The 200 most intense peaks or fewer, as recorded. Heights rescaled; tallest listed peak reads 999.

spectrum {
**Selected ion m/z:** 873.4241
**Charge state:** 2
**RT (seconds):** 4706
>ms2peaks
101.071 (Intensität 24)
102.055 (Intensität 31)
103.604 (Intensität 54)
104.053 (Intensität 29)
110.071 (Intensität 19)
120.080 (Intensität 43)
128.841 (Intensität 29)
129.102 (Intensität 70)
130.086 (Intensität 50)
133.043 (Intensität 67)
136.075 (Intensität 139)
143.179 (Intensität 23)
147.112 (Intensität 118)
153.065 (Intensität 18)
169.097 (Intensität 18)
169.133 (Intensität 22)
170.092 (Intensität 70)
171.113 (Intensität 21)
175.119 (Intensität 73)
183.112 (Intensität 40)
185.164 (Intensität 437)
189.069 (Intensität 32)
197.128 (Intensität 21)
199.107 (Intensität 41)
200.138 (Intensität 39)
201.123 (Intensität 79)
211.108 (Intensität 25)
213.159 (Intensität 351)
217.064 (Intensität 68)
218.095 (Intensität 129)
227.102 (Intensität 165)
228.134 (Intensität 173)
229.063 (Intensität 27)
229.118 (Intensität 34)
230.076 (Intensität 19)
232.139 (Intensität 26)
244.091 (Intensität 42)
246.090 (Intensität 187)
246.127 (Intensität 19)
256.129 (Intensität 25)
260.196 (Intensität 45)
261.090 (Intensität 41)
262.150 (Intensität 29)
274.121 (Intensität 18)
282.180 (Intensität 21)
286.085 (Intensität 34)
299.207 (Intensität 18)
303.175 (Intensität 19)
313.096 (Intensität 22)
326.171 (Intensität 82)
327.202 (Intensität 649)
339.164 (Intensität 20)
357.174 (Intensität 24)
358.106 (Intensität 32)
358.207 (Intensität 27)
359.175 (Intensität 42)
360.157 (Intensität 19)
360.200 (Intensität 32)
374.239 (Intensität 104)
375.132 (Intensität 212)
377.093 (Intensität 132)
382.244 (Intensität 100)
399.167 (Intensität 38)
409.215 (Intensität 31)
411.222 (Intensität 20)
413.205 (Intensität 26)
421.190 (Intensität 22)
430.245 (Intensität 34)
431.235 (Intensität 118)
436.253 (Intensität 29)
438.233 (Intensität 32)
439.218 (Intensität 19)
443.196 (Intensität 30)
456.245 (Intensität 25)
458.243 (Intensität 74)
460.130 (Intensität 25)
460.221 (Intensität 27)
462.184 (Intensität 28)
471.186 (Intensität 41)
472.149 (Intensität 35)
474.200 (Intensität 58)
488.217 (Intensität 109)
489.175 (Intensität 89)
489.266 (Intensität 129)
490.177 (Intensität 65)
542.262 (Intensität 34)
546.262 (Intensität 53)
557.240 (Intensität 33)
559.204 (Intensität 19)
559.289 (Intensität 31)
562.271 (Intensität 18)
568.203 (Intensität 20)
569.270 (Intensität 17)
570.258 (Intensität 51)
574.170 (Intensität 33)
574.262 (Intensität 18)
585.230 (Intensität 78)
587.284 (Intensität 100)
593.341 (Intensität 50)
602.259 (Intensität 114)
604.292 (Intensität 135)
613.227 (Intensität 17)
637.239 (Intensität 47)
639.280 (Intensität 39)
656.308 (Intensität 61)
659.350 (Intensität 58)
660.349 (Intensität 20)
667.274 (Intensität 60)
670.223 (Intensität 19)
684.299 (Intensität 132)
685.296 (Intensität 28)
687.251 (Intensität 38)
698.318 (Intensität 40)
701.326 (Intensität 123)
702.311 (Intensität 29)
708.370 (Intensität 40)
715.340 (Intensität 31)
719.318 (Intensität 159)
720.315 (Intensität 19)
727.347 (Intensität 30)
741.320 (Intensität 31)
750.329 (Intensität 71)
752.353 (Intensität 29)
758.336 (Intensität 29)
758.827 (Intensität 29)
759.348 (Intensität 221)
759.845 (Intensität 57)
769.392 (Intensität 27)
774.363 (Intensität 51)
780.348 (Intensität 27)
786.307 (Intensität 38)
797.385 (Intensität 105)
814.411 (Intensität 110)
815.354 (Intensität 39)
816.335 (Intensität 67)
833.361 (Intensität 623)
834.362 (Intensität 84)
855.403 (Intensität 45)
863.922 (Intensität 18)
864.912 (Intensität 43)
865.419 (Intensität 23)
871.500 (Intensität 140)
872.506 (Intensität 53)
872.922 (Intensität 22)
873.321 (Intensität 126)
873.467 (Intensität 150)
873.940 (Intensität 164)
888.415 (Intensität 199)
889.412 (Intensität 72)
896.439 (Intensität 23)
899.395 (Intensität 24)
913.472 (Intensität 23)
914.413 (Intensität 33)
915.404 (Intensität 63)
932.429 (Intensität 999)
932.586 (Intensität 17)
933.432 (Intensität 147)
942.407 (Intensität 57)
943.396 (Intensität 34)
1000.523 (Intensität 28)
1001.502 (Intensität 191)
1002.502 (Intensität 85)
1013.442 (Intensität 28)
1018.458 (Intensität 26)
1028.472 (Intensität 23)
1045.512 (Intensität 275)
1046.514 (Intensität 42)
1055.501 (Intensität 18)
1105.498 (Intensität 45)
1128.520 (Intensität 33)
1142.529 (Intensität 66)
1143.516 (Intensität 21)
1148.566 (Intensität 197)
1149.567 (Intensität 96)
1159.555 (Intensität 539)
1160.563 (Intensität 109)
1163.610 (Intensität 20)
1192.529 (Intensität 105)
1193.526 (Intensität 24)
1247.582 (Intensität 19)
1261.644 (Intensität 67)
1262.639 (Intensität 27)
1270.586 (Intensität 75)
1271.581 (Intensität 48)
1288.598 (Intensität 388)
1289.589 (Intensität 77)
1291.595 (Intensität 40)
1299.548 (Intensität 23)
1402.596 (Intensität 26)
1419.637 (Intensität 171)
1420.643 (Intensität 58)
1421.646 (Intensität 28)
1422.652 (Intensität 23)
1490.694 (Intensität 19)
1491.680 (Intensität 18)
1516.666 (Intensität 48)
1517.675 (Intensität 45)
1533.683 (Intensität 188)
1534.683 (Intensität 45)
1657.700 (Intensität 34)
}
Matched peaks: 102.055 -> imm E, 104.053 -> imm M, 129.102 -> y1-H2O+, 130.086 -> y1-NH3+, 147.112 -> y1+, 185.164 -> a2+, 200.138 -> internal LN-CO, 213.159 -> b2+, 218.095 -> internal NM-CO, 228.134 -> internal LN, 230.076 -> internal ND, 244.091 -> internal EN, 246.090 -> internal NM, 260.196 -> y2+, 261.090 -> internal ME, 299.207 -> a3+, 327.202 -> b3+, 339.164 -> internal ENI-H2O, 357.174 -> internal ENI, 359.175 -> internal LNM, 374.239 -> y3+, 375.132 -> internal NME, 430.245 -> a4+, 456.245 -> internal ENIV, 458.243 -> b4+, 460.130 -> internal NDDD, 488.217 -> internal LNME, 489.175 -> internal NMEN, 489.266 -> y4+, 559.289 -> a5+, 569.270 -> b5-H2O+, 570.258 -> b5-NH3+, 587.284 -> b5+, 604.292 -> y5+, 684.299 -> b6-NH3+, 685.296 -> b6-NH3+ 13C, 701.326 -> b6+, 719.318 -> y6+, 720.315 -> y6+ 13C, 758.336 -> y13-H2O++, 758.827 -> y13-NH3++, 797.385 -> b7-NH3+, 814.411 -> b7+, 815.354 -> y7-H2O+, 816.335 -> y7-NH3+, 833.361 -> y7+, 834.362 -> y7+ 13C, 864.912 -> parent-NH3++, 865.419 -> parent-NH3++ 13C, 913.472 -> b8+, 914.413 -> y8-H2O+, 915.404 -> y8-NH3+, 932.429 -> y8+, 933.432 -> y8+ 13C, 1045.512 -> y9+, 1046.514 -> y9+ 13C, 1159.555 -> y10+, 1160.563 -> y10+ 13C, 1270.586 -> y11-H2O+, 1271.581 -> y11-H2O+ 13C, 1288.598 -> y11+, 1419.637 -> y12+, 1420.643 -> y12+ 13C, 1421.646 -> y12+ 13C2, 1422.652 -> y12+ 13C3, 1516.666 -> y13-NH3+, 1517.675 -> y13-NH3+ 13C, 1533.683 -> y13+, 1534.683 -> y13+ 13C
Proposed sequence: VLNMENIVNDDDNIK [99%]
Chemical formula: C72H120N20O28S
Mass error: +2.0 ppm
Share of listed intensity explained: 57%
Backbone bonds with an ion: 13 of 14
Order not fixed by the main ion series: V1-L2

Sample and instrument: The origin of the sample is Marchantia polymorpha. Recorded for this sample: run type: fraction series; material: thallus with rhizoids; pooled conditions: Tak-1, Tak-2, Mpfer-1, Mpmri-1; extract: strong cation exchange fractionation; fraction: SCX fraction 5. The peptides come from proteins digested with trypsin. Mass spectrometer: Q Exactive Plus. Fragmentation method: HCD.